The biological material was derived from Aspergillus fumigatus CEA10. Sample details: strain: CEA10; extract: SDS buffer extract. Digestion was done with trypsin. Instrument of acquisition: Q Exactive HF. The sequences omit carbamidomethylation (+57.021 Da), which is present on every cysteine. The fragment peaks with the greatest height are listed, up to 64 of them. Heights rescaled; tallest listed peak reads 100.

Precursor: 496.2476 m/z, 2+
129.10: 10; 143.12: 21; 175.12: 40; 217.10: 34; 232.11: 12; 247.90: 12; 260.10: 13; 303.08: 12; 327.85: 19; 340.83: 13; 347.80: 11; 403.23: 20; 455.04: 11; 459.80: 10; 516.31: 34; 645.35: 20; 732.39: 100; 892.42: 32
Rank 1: VCSELIDR, probability 99%
Modifications: only the fixed ones
Molecular formula: C40H70N12O15S
Calculated monoisotopic mass: 990.4804 Da
Protein: 40S ribosomal protein S20 (RPS20, A0A229Y7Z9)
Position in protein: 34-41
Observed mass: 990.481 Da
Fragment ions: 175.12 is y1, 232.11 is a2, 260.10 is b2, 403.23 is y3, 516.31 is y4, 645.35 is y5, 732.39 is y6, 892.42 is y7